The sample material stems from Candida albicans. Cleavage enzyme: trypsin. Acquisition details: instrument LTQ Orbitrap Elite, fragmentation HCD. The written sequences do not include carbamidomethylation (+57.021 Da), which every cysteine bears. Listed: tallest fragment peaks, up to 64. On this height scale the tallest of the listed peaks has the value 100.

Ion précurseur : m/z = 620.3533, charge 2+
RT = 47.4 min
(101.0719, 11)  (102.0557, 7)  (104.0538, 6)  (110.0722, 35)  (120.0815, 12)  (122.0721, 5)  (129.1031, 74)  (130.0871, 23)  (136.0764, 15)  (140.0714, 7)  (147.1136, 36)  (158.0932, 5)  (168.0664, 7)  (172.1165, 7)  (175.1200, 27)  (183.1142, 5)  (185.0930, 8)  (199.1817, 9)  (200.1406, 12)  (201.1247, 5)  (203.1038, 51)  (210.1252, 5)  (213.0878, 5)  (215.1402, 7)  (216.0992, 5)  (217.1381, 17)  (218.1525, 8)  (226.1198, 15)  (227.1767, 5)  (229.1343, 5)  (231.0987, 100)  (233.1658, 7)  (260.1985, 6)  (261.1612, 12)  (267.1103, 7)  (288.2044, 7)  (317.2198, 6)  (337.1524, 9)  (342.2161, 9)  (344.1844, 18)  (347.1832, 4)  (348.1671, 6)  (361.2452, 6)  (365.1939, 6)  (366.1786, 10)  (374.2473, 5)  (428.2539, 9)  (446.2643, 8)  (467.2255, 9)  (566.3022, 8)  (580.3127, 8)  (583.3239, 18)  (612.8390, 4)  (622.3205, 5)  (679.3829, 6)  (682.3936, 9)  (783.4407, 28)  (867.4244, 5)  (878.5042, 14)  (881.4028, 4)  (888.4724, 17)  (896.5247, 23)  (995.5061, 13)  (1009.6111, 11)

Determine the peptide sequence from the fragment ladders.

Since the precursor at m/z 620.3533 has charge 2+, its neutral mass is 1238.692 Da.

y ions in order from the C-terminus, measured from water plus a proton (19.018):
y1 147.1136: +128.0958 = K
y2 218.1525: +71.0389 = A
y3 317.2198: +99.0673 = V
y4 446.2643: +129.0445 = E
y5 583.3239: +137.0596 = H
y6 682.3936: +99.0697 = V
y7 783.4407: +101.0471 = T
y8 896.5247: +113.0840 = L/I
y9 1009.6111: +113.0864 = L/I
Difference between MH+ and the last y ion: 230.09 = a gap, perhaps E + T

The b ladder begins at 1.007 (a proton) and is read from the N-terminus:
b2 231.0987: +230.0914 = a gap, perhaps E + T, or M + V
b3 344.1844: +113.0857 = L/I

From these steps alone: {230.0914}LLTVHEVAK. L = Leu or Ile.

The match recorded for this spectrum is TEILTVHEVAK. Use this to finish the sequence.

230.0914 = TE (calculated 230.090)
Calculated mass 1238.687 Da; observed 1238.692 Da.

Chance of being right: 99%
Fragment matches: immonium E = 102.06; immonium H = 110.07; y1-H2O = 129.10; y1-NH3 = 130.09; y1 = 147.11; internal IL-CO = 199.18; y2-H2O = 200.14; y2-NH3 = 201.12; a2 = 203.10; b2-H2O = 213.09; internal LT = 215.14; y2 = 218.15; internal IL = 227.18; b2 = 231.10; internal HE = 267.11; y3 = 317.22; b3 = 344.18; internal VHE-H2O = 348.17; internal VHE = 366.18; y4-H2O = 428.25; y4 = 446.26; internal TVHE = 467.23; y5-NH3 = 566.30; y5 = 583.32; y6 = 682.39; y7 = 783.44; y8 = 896.52; y9 = 1009.61